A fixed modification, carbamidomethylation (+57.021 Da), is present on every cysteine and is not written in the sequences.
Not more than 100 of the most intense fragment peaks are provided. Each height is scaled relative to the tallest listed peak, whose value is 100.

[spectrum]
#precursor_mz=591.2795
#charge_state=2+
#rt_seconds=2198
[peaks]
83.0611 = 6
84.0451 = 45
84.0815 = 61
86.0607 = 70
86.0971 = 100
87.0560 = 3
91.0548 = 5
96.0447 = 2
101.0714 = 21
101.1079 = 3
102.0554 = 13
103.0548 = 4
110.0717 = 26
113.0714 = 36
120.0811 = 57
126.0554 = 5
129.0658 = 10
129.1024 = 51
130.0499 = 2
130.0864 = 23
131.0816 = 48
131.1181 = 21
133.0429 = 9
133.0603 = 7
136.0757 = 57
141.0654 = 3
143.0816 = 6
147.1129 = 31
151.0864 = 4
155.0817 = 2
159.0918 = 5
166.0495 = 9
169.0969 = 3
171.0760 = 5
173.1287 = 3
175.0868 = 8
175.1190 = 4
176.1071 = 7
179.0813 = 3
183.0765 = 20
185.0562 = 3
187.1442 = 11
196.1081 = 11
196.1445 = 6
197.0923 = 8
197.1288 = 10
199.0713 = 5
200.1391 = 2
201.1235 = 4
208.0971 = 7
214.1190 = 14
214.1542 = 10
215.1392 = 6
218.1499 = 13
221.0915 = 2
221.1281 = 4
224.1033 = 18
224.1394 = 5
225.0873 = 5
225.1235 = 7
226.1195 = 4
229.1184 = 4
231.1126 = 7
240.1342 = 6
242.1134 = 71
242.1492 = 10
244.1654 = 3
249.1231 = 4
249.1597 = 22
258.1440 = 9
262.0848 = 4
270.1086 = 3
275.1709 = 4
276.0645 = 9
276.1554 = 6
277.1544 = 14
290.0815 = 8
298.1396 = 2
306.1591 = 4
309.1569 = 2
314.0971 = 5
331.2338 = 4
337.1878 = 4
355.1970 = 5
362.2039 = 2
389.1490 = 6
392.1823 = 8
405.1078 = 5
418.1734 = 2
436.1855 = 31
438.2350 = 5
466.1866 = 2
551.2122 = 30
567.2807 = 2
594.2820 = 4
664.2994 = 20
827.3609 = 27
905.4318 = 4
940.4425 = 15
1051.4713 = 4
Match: (ac)-AQLYIDCEK
Conf.: 99%
PTMs: acetylation on the N-terminus
Calculated monoisotopic mass: 1180.5434 Da
Error: +0.9 ppm
Backbone bonds with an ion: 7 of 8
Organism: Homo sapiens
Measured neutral mass: 1180.544 Da
Peaks accounted for:
* 84.0451 = Imm-E-H2O
* 84.0815 = Imm-K-NH3
* 86.0607 = a1
* 86.0971 = Imm-L/I
* 101.0714 = Imm-Q
* 101.1079 = Imm-K
* 102.0554 = Imm-E
* 129.1024 = y1-H2O
* 130.0864 = y1-NH3
* 133.0429 = Imm-C(cam)
* 136.0757 = Imm-Y
* 147.1129 = y1
* 201.1235 = internal-ID-CO
* 214.1190 = a2
* 214.1542 = internal-QL-CO
* 224.1033 = b2-H2O
* 225.0873 = b2-NH3
* 229.1184 = internal-ID
* 242.1134 = b2
* 242.1492 = internal-QL
* 249.1597 = internal-LY-CO
* 258.1440 = y2-H2O
* 262.0848 = internal-CE-CO
* 276.0645 = internal-DC
* 276.1554 = y2
* 277.1544 = internal-LY
* 290.0815 = internal-CE
* 337.1878 = b3-H2O
* 355.1970 = b3
* 389.1490 = internal-IDC
* 392.1823 = internal-YID
* 405.1078 = internal-DCE
* 418.1734 = y3-H2O
* 436.1855 = y3
* 551.2122 = y4
* 664.2994 = y5
* 827.3609 = y6
* 940.4425 = y7
* 1051.4713 = y8-NH3

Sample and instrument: Biological source: Homo sapiens. Experimental condition: health: Merkel cell carcinoma; material: extracellular vesicles (exosomes) from cell culture; strain: MCC13. Digested with trypsin. Fragmentation used: HCD.